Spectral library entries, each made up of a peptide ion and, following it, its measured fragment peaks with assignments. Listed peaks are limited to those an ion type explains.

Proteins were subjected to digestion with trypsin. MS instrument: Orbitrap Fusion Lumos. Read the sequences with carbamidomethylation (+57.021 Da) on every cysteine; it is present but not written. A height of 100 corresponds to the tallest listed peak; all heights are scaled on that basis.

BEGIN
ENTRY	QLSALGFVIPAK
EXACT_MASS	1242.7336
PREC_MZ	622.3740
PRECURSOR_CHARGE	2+
ProductMz,Intensity,assignment
129.10,4.94,y(1)-H2O
147.11,12.38,y(1)
169.10,5.46,internal-PA
214.15,32.57,a(2)
218.15,7.06,y(2)
224.14,6.77,b(2)-H2O
225.12,5.26,b(2)-NH3
242.15,11.69,b(2)
297.19,4.06,y(3)-H2O
304.17,11.62,internal-GFV
311.17,5.99,b(3)-H2O
312.15,12.85,b(3)-NH3
315.20,100.00,y(3)
329.18,4.34,b(3)
382.21,5.40,b(4)-H2O
383.19,11.69,b(4)-NH3
417.25,7.70,internal-LGFV
428.29,14.54,y(4)
527.35,4.87,y(5)
553.30,10.61,b(6)-NH3
674.42,4.39,y(6)
699.38,15.17,b(7)-H2O
731.44,32.64,y(7)
798.45,20.69,b(8)-H2O
844.53,11.02,y(8)
911.53,13.23,b(9)-H2O
915.56,6.21,y(9)
1002.60,23.83,y(10)
END
Reliability: near certain, 99%

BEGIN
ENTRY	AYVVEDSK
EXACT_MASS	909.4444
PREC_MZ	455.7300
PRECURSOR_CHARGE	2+
ProductMz,Intensity,assignment
129.10,20.61,y(1)-H2O
130.09,5.31,y(1)-NH3
136.08,92.82,immonium Y
147.11,10.78,y(1)
171.15,10.62,internal-VV-CO
199.14,9.40,internal-VV
201.12,5.48,internal-VE-CO
207.11,100.00,a(2)
216.13,6.26,y(2)-H2O
229.12,4.31,internal-VE
234.14,41.72,y(2)
235.11,35.45,b(2)
235.14,11.87,internal-YV-CO
263.14,3.61,internal-YV
331.16,3.80,y(3)-H2O
334.18,5.09,b(3)
344.14,5.32,internal-VED
349.17,21.97,y(3)
431.18,3.71,internal-VEDS
443.21,3.84,internal-VVED
460.20,15.12,y(4)-H2O
478.21,29.91,y(4)
577.28,54.79,y(5)
658.34,6.32,y(6)-H2O
676.35,56.49,y(6)
END
Reliability: near certain, 99%

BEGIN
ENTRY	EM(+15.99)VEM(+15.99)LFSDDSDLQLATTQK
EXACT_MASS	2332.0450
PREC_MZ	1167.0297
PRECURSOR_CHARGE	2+
ProductMz,Intensity,assignment
129.10,9.27,y(1)-H2O
213.09,18.32,b(2)-CH4SO
229.12,20.07,internal-VE
230.12,9.13,internal-TQ
233.13,14.70,internal-M(+15.99)L-CO
257.16,9.19,y(2)-H2O
258.14,17.64,y(2)-NH3
259.07,100.00,b(2)-H2O
261.12,11.87,internal-M(+15.99)L
275.17,12.28,y(2)
277.08,91.65,b(2)
312.15,17.97,b(3)-CH4SO
358.14,66.06,b(3)-H2O
376.15,65.67,b(3)
376.22,35.57,y(3)
477.26,56.25,y(4)
487.18,57.42,b(4)-H2O
505.19,16.78,b(4)
530.29,11.61,y(5)-H2O
548.30,66.65,y(5)
634.22,56.79,b(5)-H2O
661.38,62.70,y(6)
701.31,23.11,b(6)-CH4SO
789.45,21.51,y(7)
902.53,20.97,y(8)
1104.59,10.32,y(10)
1421.67,55.27,y(13)
1568.73,38.53,y(14)
END
Reliability: near certain, 99%

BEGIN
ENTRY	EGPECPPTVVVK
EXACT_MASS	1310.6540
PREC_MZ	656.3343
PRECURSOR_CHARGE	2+
ProductMz,Intensity,assignment
147.11,6.61,y(1)
246.18,5.83,y(2)
266.11,10.78,b(3)-H2O
284.12,4.91,b(3)
345.25,5.69,y(3)
387.13,16.74,internal-PEC
395.16,19.08,b(4)-H2O
395.23,7.79,internal-PPTV
494.30,16.15,internal-PPTVV
593.37,10.54,internal-PPTVVV
642.42,11.63,y(6)
739.47,100.00,y(7)
899.50,24.40,y(8)
1028.55,6.98,y(9)
1125.60,12.27,y(10)
END
Reliability: near certain, 99%

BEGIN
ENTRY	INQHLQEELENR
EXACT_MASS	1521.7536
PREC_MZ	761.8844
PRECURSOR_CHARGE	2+
ProductMz,Intensity,assignment
110.07,10.43,immonium H
228.13,4.75,b(2)
289.16,10.54,y(2)
354.17,4.23,internal-EEL-H2O
372.18,100.00,internal-EEL
465.26,8.25,a(4)
493.25,11.41,b(4)
531.29,6.64,y(4)
578.34,4.47,a(5)
606.33,5.37,b(5)
660.33,6.81,y(5)
705.35,4.46,y(11)^2
789.37,14.20,y(6)
900.40,7.14,y(7)-NH3
917.43,33.48,y(7)
1030.51,38.20,y(8)
1167.57,33.77,y(9)
1277.61,13.47,y(10)-H2O
1392.65,4.58,y(11)-NH3
END
Reliability: near certain, 99%